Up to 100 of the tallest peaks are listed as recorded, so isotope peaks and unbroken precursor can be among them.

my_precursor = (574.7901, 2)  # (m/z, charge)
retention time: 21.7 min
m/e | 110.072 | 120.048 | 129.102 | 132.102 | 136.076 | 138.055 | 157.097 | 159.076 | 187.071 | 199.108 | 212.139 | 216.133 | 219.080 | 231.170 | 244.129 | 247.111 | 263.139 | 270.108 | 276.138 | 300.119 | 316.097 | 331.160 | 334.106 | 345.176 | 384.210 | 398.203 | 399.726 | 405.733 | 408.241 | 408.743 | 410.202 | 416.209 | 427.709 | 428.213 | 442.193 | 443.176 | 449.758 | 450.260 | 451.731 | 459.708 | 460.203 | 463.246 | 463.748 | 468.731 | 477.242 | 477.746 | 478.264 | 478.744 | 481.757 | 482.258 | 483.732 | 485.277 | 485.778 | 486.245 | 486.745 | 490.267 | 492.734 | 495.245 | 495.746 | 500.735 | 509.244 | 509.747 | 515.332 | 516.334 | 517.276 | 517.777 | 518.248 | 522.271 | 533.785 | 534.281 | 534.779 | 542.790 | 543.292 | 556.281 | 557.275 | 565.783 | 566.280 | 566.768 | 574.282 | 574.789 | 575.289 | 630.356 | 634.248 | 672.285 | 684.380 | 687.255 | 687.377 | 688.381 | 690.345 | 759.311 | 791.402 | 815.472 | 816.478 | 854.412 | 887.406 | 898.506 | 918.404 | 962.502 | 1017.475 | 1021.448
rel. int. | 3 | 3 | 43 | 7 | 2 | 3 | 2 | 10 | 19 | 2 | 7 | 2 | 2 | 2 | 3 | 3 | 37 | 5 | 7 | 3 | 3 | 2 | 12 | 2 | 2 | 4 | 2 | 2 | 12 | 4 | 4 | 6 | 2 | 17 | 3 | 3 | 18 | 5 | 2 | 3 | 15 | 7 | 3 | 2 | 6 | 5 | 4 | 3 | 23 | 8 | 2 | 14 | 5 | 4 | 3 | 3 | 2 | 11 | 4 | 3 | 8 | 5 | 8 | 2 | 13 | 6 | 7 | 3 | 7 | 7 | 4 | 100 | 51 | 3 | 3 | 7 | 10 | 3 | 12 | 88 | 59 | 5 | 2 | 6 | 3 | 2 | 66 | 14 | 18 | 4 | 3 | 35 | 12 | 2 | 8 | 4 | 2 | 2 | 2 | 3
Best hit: DAM(+15.99)KGDRAGVL (high)
Molecular formula: C46H81N15O17S; Calculated monoisotopic mass: 1147.5656 Da; Error: +0.1 ppm; Species: Homo sapiens; Residues whose order the peaks leave open: R7-G9
Fragment matches:
- 132.102: y1
- 159.076: a2
- 187.071: b2
- 231.170: y2
- 270.108: b3-CH4SO
- 316.097: b3-H2O
- 334.106: b3
- 398.203: b4-CH4SO
- 399.726: y8-NH3²⁺
- 408.241: y8²⁺
- 408.743: y8²⁺ 13C
- 449.758: y9-CH4SO²⁺
- 450.260: y9-CH4SO²⁺ 13C
- 459.708: b9²⁺
- 481.757: y9²⁺
- 482.258: y9²⁺ 13C
- 485.277: y10-CH4SO²⁺
- 485.778: y10-CH4SO²⁺ 13C
- 500.735: b10-NH3²⁺
- 509.244: b10²⁺
- 509.747: b10²⁺ 13C
- 515.332: y5
- 516.334: y5 13C
- 517.276: y10²⁺
- 517.777: y10²⁺ 13C
- 542.790: prec-CH4SO²⁺
- 543.292: prec-CH4SO²⁺ 13C
- 565.783: prec-H2O²⁺
- 566.280: prec-NH3²⁺
- 574.789: prec²⁺
- 575.289: prec²⁺ 13C
- 630.356: y6
- 634.248: b6
- 687.377: y7
- 688.381: y7 13C
- 815.472: y8
- 816.478: y8 13C
- 854.412: b9-CH4SO
- 898.506: y9-CH4SO
- 918.404: b9
- 962.502: y9
- 1017.475: b10
Likely also present: KDTDPDSKPF (2+, m/z 575.27): b2 244.129, y2 263.139, b3 345.176, b4 460.203, y4 478.264, b6 672.285, y6 690.345, b7 759.311, b8 887.406, y9 1021.448

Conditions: Sample source (organism): Homo sapiens. Conditions of this sample: material: prefrontal cortex, sarkosyl-insoluble filament extract; clinical group: FTLD-TDP type C; extract: sarkosyl-insoluble, chymotrypsin digest; fraction: 1. Proteolysis: chymotrypsin. Fragmentation: HCD; instrument: Q Exactive Plus.